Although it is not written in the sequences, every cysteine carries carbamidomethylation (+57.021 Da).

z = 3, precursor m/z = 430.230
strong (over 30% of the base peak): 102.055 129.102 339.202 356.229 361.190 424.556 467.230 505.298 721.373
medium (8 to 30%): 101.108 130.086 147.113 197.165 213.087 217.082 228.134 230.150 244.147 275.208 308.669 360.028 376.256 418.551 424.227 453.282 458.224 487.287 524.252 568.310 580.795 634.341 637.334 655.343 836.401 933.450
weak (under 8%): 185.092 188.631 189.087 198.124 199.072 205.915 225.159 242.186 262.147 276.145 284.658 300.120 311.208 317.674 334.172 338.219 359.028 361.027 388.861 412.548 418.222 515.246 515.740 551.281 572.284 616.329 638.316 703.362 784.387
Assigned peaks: 147.11 y1 | 275.21 y2 | 376.26 y3 | 188.63 y3^2 | 505.30 y4 | 634.34 y5 | 317.67 y5^2 | 721.37 y6 | 361.19 y6^2 | 836.40 y7 | 933.45 y8 | 467.23 y8^2 | 524.25 y9^2 | 580.80 y10^2 | 242.19 b2 | 356.23 b3 | 453.28 b4 | 568.31 b5 | 284.66 b5^2 | 655.34 b6 | 784.39 b7 | 129.10 y1-18 | 130.09 y1-17 | 487.29 y4-18 | 244.15 y4-18^2 | 616.33 y5-18 | 308.67 y5-18^2 | 703.36 y6-18 | 458.22 y8-18^2 | 515.25 y9-18^2 | 515.74 y9-17^2 | 572.28 y10-17^2 | 225.16 b2-17 | 338.22 b3-18 | 339.20 b3-17 | 551.28 b5-17 | 276.15 b5-17^2 | 637.33 b6-18 | 638.32 b6-17 | 101.11 a1 | 424.23 precursor-18^3 | 424.56 precursor-17^3 | 185.09 internal-PD-28 | 189.09 internal-SE-28 | 199.07 internal-SE-18 | 213.09 internal-PD | 217.08 internal-SE | 228.13 internal-LN | 230.15 internal-TK | 300.12 internal-PDS | 102.06 immonium E
Peptide call: KLNPDSEETKK
Estimated probability: 99%
Not ruled out: none close
Modified residues: none
Formula: C54H93N15O21
Calculated mass: 1287.6670 Da
Matched intensity: 89%
Backbone bonds with an ion: 10 of 10
Organism: Pristionchus pacificus

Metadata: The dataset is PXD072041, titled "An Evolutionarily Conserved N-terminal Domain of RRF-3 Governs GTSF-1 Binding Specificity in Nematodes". Species in the dataset: Caenorhabditis briggsae and Pristionchus pacificus. The sample: material: whole animals (gravid adults); genotype: wild type; treatment: IgG control (rabbit IgG); time: adult; extract: immunoprecipitation. Enzyme: trypsin. The spectra come from Q Exactive Plus, and fragmentation was by HCD.